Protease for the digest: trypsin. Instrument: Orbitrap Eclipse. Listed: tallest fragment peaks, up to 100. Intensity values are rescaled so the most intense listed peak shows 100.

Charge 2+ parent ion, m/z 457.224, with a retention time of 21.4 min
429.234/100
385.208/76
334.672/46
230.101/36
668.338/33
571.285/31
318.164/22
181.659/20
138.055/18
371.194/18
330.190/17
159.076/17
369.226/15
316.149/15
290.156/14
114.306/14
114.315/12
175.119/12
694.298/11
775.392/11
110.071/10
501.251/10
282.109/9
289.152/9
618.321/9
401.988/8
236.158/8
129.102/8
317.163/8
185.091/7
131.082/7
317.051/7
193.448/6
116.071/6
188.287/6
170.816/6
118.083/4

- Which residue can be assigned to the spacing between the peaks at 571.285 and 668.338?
  With a residue mass of 97.053, proline (P) matches the gap of 97.053.

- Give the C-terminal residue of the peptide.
  R (arginine).

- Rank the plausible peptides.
  * TGSPDSPPR - almost certain

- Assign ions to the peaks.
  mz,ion
334.672,y6²⁺
668.338,y6
571.285,y5
159.076,b2
369.226,y3
175.119,y1
131.082,a2

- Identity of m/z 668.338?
  Assignment for m/z 668.338: y6, i.e. the last 6 residues (PDSPPR), charge 1+.

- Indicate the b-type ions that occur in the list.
  b2.

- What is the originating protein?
  2-succinyl-5-enolpyruvyl-6-hydroxy-3-cyclohexene-1-carboxylate synthase (menD, P9WK11), residues 425 to 433.

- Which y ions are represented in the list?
  y1, y3, y5 and y6.